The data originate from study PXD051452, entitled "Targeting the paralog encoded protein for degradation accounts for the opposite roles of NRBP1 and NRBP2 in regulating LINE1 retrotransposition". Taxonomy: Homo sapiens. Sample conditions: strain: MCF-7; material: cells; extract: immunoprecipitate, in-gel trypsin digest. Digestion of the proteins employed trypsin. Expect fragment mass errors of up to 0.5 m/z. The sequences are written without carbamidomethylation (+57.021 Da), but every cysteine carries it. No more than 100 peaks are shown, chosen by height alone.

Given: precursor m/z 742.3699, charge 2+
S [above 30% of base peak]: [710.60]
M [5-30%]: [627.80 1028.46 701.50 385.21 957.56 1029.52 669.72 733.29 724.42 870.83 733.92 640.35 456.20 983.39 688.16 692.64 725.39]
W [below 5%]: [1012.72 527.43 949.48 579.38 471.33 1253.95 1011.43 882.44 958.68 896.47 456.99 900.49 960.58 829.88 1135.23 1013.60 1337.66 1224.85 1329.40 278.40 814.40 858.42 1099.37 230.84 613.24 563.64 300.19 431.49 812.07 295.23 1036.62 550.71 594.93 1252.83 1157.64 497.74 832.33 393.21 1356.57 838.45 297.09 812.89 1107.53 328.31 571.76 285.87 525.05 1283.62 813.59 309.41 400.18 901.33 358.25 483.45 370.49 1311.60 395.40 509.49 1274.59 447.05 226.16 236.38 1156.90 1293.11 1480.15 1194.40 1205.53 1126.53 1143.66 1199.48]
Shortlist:
1. [Delta:H(2)C(2)]-M[Oxidation]GPGAASGGERPNLK (confidence 0.65)
2. [Delta:H(2)C(2)]-MGP[Oxidation]GAASGGERPNLK (confidence 0.05)
The doubt is over which residue is modified.
Neutral mass: 1482.725 Da
Identified fragments, assuming the first: 471.33 [y4], 957.56 [y9], 1028.46 [y10 +A], 385.21 [b4], 456.20 [b5 +A], 527.43 [b6 +A], 1337.66 [b14], 669.72 [b14(2+)], 1011.43 [y10-NH3], 710.60 [b9-H2O], 627.80 [y13(2+) or y5], 958.68 [y9+i], 1029.52 [y10+i]